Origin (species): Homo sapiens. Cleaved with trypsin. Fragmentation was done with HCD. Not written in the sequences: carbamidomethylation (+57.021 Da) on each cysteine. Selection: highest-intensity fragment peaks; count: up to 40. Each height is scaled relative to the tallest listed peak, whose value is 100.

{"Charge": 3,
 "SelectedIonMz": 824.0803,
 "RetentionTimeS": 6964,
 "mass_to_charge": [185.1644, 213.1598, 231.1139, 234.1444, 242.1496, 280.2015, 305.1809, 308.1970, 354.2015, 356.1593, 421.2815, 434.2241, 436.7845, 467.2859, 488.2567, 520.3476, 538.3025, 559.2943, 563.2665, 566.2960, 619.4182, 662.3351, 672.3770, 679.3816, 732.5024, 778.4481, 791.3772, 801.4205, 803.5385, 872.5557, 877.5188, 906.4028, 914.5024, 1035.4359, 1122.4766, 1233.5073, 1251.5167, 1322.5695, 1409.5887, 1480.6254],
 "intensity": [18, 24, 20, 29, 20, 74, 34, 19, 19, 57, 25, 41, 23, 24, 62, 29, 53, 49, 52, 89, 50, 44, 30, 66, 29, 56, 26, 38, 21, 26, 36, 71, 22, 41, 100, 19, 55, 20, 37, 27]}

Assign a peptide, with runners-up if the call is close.
1) [Gln->pyro-Glu]-QFPPILVVLASAESEDEVEEASK | 99%

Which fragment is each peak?
185.1644 -> internal LV-CO | 213.1598 -> internal LV | 231.1139 -> a2 | 234.1444 -> y2 | 305.1809 -> y3 | 308.1970 -> internal PPI | 356.1593 -> b3 | 421.2815 -> internal PPIL | 434.2241 -> y4 | 520.3476 -> internal PPILV | 538.3025 -> a5 | 563.2665 -> y5 | 566.2960 -> b5 | 619.4182 -> internal PPILVV | 662.3351 -> y6 | 679.3816 -> b6 | 778.4481 -> b7 | 791.3772 -> y7 | 877.5188 -> b8 | 906.4028 -> y8 | 1035.4359 -> y9 | 1122.4766 -> y10 | 1233.5073 -> y11-H2O | 1251.5167 -> y11 | 1409.5887 -> y13 | 1480.6254 -> y14

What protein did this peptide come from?
Collagen alpha-5(VI) chain (COL6A5, A8TX70), residues 133 to 155.

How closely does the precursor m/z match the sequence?
Calculation gives m/z 824.0794, hence an error of +1.1 ppm.

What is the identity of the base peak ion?
Peak at m/z 1122.4766, assigned y10: the last 10 residues (SEDEVEEASK), charge 1+.